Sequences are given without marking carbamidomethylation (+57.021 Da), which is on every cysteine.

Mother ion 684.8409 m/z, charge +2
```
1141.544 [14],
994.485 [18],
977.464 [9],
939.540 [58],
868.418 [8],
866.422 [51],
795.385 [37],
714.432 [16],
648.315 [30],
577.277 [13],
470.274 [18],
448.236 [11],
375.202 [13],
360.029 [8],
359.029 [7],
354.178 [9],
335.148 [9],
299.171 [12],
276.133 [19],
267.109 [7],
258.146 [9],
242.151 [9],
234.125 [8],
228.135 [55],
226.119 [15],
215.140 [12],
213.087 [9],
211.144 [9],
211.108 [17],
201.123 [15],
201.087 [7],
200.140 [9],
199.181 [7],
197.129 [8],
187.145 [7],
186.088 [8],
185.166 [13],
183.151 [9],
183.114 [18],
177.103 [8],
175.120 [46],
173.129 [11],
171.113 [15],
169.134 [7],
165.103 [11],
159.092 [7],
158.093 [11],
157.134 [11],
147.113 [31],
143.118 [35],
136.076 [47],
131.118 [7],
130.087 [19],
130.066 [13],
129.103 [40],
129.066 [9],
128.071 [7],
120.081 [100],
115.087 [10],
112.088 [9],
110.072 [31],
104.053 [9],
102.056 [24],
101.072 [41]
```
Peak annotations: 175.120 (y1 +R), 335.148 (y2 +C), 448.236 (y3 +L), 577.277 (y4 +E), 648.315 (y5 +A), 795.385 (y6 +F), 866.422 (y7 +A), 994.485 (y8 +Q), 1141.544 (y9 +F), 228.135 (b2 +LN), 375.202 (b3 +F), 158.093 (y1-NH3), 977.464 (y8-NH3), 211.108 (b2-NH3), 200.140 (a2), 101.072 (imm. Q), 102.056 (imm. E), 112.088 (imm. R-NH3), 120.081 (imm. F)
Leading candidate: LNFQAFAELCR (99%)
Theoretical neutral mass: 1367.6656 Da | Intensity explained: 44% | Taxon: Homo sapiens | Order not fixed by the main ion series: L1-N2

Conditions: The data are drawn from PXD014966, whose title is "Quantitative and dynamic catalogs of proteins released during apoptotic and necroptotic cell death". The biological material was derived from Homo sapiens. Sample details: time: 3 h; method: label-free. Protease: trypsin. The fragmentation method was HCD.